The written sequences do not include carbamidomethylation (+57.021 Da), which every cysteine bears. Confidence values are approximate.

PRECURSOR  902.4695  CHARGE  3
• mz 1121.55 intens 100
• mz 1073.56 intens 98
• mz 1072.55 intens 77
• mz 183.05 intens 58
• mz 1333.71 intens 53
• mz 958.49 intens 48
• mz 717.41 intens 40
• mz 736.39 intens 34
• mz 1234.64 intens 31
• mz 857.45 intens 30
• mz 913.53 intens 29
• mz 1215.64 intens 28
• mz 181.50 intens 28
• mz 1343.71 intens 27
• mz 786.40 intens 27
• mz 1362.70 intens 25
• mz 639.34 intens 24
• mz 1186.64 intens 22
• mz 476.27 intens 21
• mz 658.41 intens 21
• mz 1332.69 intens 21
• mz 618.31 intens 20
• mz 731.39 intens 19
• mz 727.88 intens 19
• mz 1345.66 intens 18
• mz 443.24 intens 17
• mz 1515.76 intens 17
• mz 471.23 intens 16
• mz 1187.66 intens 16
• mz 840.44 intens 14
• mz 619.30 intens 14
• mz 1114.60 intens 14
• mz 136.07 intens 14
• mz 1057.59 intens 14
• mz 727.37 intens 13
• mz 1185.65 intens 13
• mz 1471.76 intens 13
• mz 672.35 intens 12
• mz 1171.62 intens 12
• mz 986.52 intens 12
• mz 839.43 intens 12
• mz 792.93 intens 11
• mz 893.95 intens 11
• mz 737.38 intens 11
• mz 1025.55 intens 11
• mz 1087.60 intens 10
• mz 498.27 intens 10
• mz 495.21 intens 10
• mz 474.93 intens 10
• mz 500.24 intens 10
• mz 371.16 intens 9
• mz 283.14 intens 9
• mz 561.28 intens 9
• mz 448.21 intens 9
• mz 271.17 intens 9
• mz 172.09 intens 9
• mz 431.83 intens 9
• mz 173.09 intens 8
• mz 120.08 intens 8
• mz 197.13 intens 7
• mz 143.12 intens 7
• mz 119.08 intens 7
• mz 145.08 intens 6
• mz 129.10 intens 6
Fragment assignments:
476.27,y4
639.34,y5 +Y
786.40,y6 +F
857.45,y7 +A
958.49,y8 +T
1121.55,y9 +Y
561.28,y9++
1234.64,y10 +I
1362.70,y11 +Q
173.09,b2 +AT
717.41,b6
913.53,b8 +PV
1057.59,b10 +GS
1114.60,b11 +G
1215.64,b12 +T
1343.71,b13 +Q
672.35,b13++
1471.76,b14 +Q
736.39,b14++
792.93,b15++ +I
129.10,y1-H2O
839.43,y7-H2O
471.23,y8-NH3++
1345.66,y11-NH3
737.38,y12-NH3++
283.14,b3-H2O
727.88,b14-NH3++
197.13,internal PV
120.08,immonium F
136.07,immonium Y
Possible peptides:
1. ATQFLRPVGSGTQQIYTAFYSLEK [0.99]
PTMs: none | Molecular formula: C124H189N31O37 | Mass error: +0.2 ppm | Share of listed intensity explained: 49% | Bonds covered: 14 of 23 | Measured neutral mass: 2704.387 Da

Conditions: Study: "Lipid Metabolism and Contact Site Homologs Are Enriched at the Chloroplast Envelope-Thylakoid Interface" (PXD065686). Sample organism: Lathyrus oleraceus. Sample conditions: material: chloroplast membrane fraction; extract: sucrose gradient membrane fraction, in-gel tryptic digest. The enzyme used for digestion was trypsin. The instrument used was Orbitrap Eclipse.